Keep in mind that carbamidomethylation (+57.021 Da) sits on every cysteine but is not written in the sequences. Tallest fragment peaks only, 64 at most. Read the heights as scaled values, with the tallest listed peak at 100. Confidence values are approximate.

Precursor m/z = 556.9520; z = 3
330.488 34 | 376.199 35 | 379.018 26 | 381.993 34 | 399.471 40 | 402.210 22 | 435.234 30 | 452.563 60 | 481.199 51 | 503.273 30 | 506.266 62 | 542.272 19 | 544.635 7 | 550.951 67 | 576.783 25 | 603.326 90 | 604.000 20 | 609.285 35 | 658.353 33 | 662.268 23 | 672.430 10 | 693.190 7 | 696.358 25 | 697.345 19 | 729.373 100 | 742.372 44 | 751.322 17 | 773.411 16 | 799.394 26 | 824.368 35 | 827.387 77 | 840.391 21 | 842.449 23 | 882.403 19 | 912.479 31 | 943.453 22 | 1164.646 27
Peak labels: 658.353 [y6], 729.373 [y7], 842.449 [y8], 542.272 [b5], 696.358 [b7], 827.387 [b8], 506.266 [b10^2], 799.394 [a8], 550.951 [precursor-H2O^3]
Proposed peptide: SFHGLPGMLADALPDK
Assignment confidence: 90%
Chemical formula: C75H117N19O22S
Theoretical neutral mass: 1667.8341 Da
Mass error: +0.0 ppm
Bond coverage: 5 of 15
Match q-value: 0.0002
Species: Caulobacter vibrioides

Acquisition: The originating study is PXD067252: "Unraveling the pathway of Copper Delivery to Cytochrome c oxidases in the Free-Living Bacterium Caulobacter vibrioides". Organism(s): Caulobacter vibrioides NA1000. The sample: strain: NA1000; material: whole cells. The protease used was trypsin. Spectrometer: timsTOF Pro.